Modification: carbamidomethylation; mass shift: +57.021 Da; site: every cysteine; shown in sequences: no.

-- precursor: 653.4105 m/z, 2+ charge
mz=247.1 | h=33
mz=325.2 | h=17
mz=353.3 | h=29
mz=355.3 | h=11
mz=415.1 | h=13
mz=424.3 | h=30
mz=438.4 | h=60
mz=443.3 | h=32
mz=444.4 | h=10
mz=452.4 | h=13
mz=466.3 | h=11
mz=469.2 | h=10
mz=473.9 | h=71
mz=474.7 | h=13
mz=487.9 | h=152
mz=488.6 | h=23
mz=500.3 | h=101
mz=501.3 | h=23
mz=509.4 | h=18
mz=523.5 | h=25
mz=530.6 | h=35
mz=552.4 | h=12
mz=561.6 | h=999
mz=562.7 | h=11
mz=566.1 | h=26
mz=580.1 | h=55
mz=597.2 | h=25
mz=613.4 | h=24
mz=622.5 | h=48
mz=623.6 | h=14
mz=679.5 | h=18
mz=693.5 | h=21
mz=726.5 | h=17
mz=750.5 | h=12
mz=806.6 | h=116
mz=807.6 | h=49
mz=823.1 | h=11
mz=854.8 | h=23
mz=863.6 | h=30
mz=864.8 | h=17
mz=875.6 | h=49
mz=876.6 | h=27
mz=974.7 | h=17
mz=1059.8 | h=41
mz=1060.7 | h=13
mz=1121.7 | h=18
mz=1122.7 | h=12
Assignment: IAPGLKLLGPVVE
How sure: 99%
Molecular formula: C62H108N14O16
Calculated mass: 1304.8068 Da
Error: -0.2 ppm
Bond coverage: 5 of 12
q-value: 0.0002
Source protein: Probable secretory pathway GDP dissociation inhibitor 1 (gdi1, Q10305)
Location: 366-378
Organism: Schizosaccharomyces pombe
Observed mass: 1304.806 Da
Order taken from the database: I1-A2, P3-L7, P10-V11, V12-E13
What each peak is: {"247.1": "y2", "424.3": "a5", "443.3": "y4", "444.4": "y4 isotope", "500.3": "y5", "501.3": "y5 isotope", "561.6": "y11++", "613.4": "y6", "693.5": "b7", "806.6": "b8", "807.6": "b8 isotope", "863.6": "b9", "864.8": "b9 isotope", "1059.8": "b11", "1060.7": "b11 isotope"}

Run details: The analysed material came from Schizosaccharomyces pombe OY26. The digest was prepared with Glu-C. Instrument: LTQ Orbitrap Elite (fragmentation by CID). Fragment m/z values are accurate only to about 0.5.